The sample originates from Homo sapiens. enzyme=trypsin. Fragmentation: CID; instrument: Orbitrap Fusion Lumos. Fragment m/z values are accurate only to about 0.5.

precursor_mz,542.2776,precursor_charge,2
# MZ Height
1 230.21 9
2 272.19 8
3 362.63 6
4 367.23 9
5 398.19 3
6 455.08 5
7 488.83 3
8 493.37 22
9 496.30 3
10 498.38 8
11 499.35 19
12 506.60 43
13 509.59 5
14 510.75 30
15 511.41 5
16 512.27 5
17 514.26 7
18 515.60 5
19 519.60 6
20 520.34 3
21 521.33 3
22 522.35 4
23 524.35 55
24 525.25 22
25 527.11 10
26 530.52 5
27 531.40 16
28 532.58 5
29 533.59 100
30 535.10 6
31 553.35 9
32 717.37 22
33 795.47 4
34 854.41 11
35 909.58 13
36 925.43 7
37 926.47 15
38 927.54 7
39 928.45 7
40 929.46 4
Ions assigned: 531.40 = y5, 717.37 = y7 +GE, 367.23 = b1 +(+229.16)-H, 553.35 = b3 +GE, 795.47 = b6 +NGA, 909.58 = b7 +N, 272.19 = y2-NH3, 514.26 = y5-NH3, 533.59 = parent-H2O 2+, 532.58 = y5 isotope
Plausible peptides:
* (+229.16)-HGENGANR (prob. 0.98)
Elemental formula: C40[13C]4H71N16[15N]O15
Monoisotopic mass: 1082.5420 Da
Precursor error: -1.3 ppm
Protein: Protein FAN (NSMAF, Q92636)
Protein's organism: Homo sapiens
Observed mass: 1082.541 Da